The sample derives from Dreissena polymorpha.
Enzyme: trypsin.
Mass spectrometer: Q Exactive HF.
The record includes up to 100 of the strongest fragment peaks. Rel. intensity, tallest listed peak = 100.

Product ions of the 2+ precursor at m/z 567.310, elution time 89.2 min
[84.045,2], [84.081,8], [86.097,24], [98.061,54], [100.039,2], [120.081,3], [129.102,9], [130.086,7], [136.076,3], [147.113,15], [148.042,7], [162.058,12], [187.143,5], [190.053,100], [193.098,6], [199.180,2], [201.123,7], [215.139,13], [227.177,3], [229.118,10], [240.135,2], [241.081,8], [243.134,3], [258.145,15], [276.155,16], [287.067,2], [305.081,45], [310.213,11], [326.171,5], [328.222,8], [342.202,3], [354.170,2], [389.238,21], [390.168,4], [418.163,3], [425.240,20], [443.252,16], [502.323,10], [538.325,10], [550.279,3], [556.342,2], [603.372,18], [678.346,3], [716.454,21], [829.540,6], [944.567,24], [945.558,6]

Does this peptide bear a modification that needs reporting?
Affirmative: acetylation on the N-terminus and oxidation on M1.

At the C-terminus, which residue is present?
K, that is, lysine.

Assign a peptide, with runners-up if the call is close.
1. (ac)-M(ox)DLLTILEK, probability 0.99

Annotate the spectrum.
imm E-H2O	84.045
imm K-NH3	84.081
imm L/I	86.097
y(1)-H2O	129.102
y(1)-NH3	130.086
y(1)	147.113
a(1)	162.058
internal-LT-CO	187.143
b(1)	190.053
internal-LL-CO	199.180
internal-DL-CO	201.123
internal-LT	215.139
internal-LL	227.177
internal-DL	229.118
b(2)-CH4SO	241.081
internal-LE	243.134
y(2)-H2O	258.145
y(2)	276.155
b(2)-H2O	287.067
b(2)	305.081
internal-LLT-H2O	310.213
internal-LLT	328.222
internal-DLL	342.202
y(3)	389.238
a(3)	390.168
b(3)	418.163
internal-DLLT	443.252
y(4)	502.323
y(5)	603.372
y(6)	716.454
y(7)	829.540
y(8)	944.567

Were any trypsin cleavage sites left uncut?
Zero missed sites.

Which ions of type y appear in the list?
y1, y2, y3, y4, y5, y6, y7 and y8.

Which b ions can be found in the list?
b1, b2 and b3.